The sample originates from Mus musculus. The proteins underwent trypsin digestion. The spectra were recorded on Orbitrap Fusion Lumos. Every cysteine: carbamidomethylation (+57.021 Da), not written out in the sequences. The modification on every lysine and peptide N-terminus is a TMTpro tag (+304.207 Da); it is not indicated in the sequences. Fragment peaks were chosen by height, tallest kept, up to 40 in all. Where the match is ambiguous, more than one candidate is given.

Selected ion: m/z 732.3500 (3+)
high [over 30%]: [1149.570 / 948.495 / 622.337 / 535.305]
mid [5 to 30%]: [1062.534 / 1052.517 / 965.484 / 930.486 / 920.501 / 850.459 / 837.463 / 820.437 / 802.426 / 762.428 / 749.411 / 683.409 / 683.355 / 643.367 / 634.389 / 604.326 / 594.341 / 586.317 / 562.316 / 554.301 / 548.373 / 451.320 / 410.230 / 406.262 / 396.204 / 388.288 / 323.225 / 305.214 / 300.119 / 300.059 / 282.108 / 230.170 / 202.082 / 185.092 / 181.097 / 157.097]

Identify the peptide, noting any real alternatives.
#1 TESPTQPSDTDKNS[+79.9663] - very strong

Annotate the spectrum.
| m/z | ion |
|---|---|
| 300.059 | y2 |
| 406.262 | b1 |
| 535.305 | b2 |
| 622.337 | b3 |
| 820.437 | b5 |
| 948.495 | b6 |
| 202.082 | y2-H3PO4 |
| 634.389 | y3-H3PO4 |
| 749.411 | y4-H3PO4 |
| 850.459 | y5-H3PO4 |
| 965.484 | y6-H3PO4 |
| 1052.517 | y7-H3PO4 |
| 1149.570 | y8-H3PO4 |
| 604.326 | b3-H2O |
| 802.426 | b5-H2O |
| 930.486 | b6-H2O |
| 594.341 | a3 |
| 920.501 | a6 |
| 157.097 | int SP-CO |
| 185.092 | int SP |
| 282.108 | int PSD-H2O |
| 300.119 | int PSD |
| 305.214 | intact tag |

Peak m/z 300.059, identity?
Identity of m/z 300.059: y2 - the last 2 residues (NS), charge 1+.

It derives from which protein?
U3 small nucleolar RNA-associated protein 15 homolog (Utp15, Q8C7V3), residues 515 to 528.

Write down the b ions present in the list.
b1, b2, b3, b5 and b6.